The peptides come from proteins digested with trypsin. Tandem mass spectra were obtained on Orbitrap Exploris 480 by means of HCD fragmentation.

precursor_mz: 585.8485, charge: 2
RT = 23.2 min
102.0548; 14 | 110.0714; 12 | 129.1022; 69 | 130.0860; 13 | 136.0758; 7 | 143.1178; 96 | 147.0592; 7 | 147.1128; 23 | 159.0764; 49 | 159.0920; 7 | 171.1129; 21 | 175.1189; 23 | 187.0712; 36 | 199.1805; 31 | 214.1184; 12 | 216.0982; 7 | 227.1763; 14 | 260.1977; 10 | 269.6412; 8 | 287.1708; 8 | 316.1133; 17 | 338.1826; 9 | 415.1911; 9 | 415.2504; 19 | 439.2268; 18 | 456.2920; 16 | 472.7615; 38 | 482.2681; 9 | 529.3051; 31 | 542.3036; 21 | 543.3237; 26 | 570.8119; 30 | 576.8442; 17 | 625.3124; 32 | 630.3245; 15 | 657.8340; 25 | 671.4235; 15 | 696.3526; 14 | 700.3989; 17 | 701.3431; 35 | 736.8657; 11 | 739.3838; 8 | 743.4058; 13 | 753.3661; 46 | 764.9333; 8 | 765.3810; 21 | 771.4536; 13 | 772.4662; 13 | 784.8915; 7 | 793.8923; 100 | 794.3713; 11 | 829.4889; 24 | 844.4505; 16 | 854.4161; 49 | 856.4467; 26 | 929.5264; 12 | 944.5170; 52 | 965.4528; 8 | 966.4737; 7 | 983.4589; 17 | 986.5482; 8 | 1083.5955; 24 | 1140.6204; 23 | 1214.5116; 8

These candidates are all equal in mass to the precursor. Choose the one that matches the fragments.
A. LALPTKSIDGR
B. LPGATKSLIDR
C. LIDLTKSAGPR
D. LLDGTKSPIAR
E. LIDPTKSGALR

D. A count of matched b and y ions gives 3 for A, 2 for B, 8 for C, 11 for D and 7 for E.

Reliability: 99%
Assignments:
175.12: y1
199.18: a2
227.18: b2
287.17: int. GTK
415.25: y8++
456.29: y4
472.76: y9++
529.31: y10++
543.32: y5
576.84: precursor-H2O++
671.42: y6
772.47: y7
829.49: y8
944.52: y9